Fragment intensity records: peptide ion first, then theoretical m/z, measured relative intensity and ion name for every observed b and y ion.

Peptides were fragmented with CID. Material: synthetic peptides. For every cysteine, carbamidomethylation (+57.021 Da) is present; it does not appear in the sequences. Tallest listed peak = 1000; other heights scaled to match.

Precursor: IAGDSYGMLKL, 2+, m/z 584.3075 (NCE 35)
• 185.128 <110> <b2>
• 242.150 <70> <b3>
• 260.197 <150> <y2>
• 357.177 <70> <b4>
• 373.281 <100> <y3>
• 444.209 <30> <b5>
• 463.736 <10> <y8²⁺>
• 492.247 <60> <y9²⁺>
• 504.321 <100> <y4>
• 518.760 <260> <b10²⁺>
• 527.766 <70> <y10²⁺>
• 561.343 <240> <y5>
• 607.272 <50> <b6>
• 664.294 <20> <b7>
• 724.406 <120> <y6>
• 795.334 <130> <b8>
• 811.438 <180> <y7>
• 908.418 <530> <b9>
• 926.465 <50> <y8>
• 983.487 <1000> <y9>
• 1036.513 <80> <b10>
• 1054.524 <260> <y10>

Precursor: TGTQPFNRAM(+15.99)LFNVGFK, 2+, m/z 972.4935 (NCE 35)
• 351.203 <667> <y3>
• 450.271 <667> <y4>
• 564.314 <667> <y5>
• 711.382 <667> <y6>
• 778.906 <667> <y13²⁺>
• 797.396 <333> <b14²⁺>
• 824.466 <333> <y7>
• 825.906 <333> <b15²⁺>
• 902.448 <333> <b8>
• 1120.520 <333> <b10>
• 1233.604 <667> <b11>
• 1380.673 <667> <b12>
• 1494.716 <333> <b13>
• 1593.784 <1000> <b14>

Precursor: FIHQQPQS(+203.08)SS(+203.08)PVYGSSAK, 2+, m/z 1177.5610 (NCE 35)
• 392.214 <20> <y4>
• 398.219 <120> <b3>
• 449.235 <100> <y5>
• 526.277 <200> <b4>
• 612.299 <220> <y6>
• 654.336 <1000> <b5>
• 751.389 <20> <b6>
• 808.420 <300> <y8>
• 879.447 <120> <b7>
• 1047.485 <140> <y16²⁺>
• 1098.531 <120> <y9>
• 1104.508 <50> <b17²⁺>
• 1185.563 <40> <y10>
• 1256.591 <20> <b9>
• 1475.675 <40> <y11>
• 1546.702 <20> <b10>
• 1643.755 <60> <b11>
• 1700.786 <290> <y13>
• 1742.823 <40> <b12>
• 1828.845 <40> <y14>
• 1905.886 <20> <b13>
• 1956.903 <30> <y15>

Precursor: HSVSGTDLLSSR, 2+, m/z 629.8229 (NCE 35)
• 225.098 <370> <b2>
• 262.151 <20> <y2>
• 324.167 <120> <b3>
• 349.183 <90> <y3>
• 411.199 <60> <b4>
• 462.267 <70> <y4>
• 468.220 <30> <b5>
• 499.251 <10> <b10²⁺>
• 542.767 <10> <b11²⁺>
• 561.293 <10> <y11²⁺>
• 569.268 <40> <b6>
• 575.351 <550> <y5>
• 684.295 <250> <b7>
• 690.378 <100> <y6>
• 791.426 <100> <y7>
• 797.379 <40> <b8>
• 848.447 <320> <y8>
• 910.463 <70> <b9>
• 935.479 <970> <y9>
• 997.495 <20> <b10>
• 1034.548 <1000> <y10>
• 1084.527 <20> <b11>
• 1121.580 <630> <y11>

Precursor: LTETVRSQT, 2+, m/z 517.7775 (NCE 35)
• 215.139 <286> <b2>
• 295.666 <20> <y5²⁺>
• 335.156 <61> <y3>
• 344.182 <61> <b3>
• 394.219 <61> <b7²⁺>
• 410.712 <82> <y7²⁺>
• 445.229 <184> <b4>
• 458.248 <918> <b8²⁺>
• 461.235 <143> <y8²⁺>
• 491.257 <612> <y4>
• 544.298 <102> <b5>
• 590.326 <347> <y5>
• 691.373 <531> <y6>
• 700.399 <245> <b6>
• 787.431 <82> <b7>
• 820.416 <1000> <y7>
• 915.489 <184> <b8>
• 921.464 <102> <y8>

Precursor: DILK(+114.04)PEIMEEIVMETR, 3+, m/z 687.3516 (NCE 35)
• 229.118 <90> <b2>
• 276.167 <140> <y2>
• 318.163 <20> <y5²⁺>
• 341.200 <10> <b5²⁺>
• 342.202 <120> <b3>
• 374.705 <20> <y6²⁺>
• 405.209 <300> <y3>
• 405.721 <50> <b6²⁺>
• 439.226 <20> <y7²⁺>
• 503.747 <50> <y8²⁺>
• 527.784 <30> <b8²⁺>
• 536.250 <610> <y4>
• 569.268 <80> <y9²⁺>
• 584.340 <500> <b4>
• 592.305 <50> <b9²⁺>
• 635.318 <580> <y5>
• 656.826 <310> <b10²⁺>
• 713.368 <440> <b11²⁺>
• 738.857 <530> <y12²⁺>
• 748.402 <180> <y6>
• 762.903 <510> <b12²⁺>
• 810.436 <60> <b6>
• 828.423 <180> <b13²⁺>
• 859.926 <230> <y13²⁺>
• 877.445 <100> <y7>
• 892.944 <230> <b14²⁺>
• 916.468 <1000> <y14²⁺>
• 923.520 <80> <b7>
• 943.468 <160> <b15²⁺>
• 1006.487 <30> <y8>
• 1054.560 <50> <b8>
• 1183.603 <60> <b9>
• 1312.645 <40> <b10>
• 1425.729 <10> <b11>
• 1476.707 <20> <y12>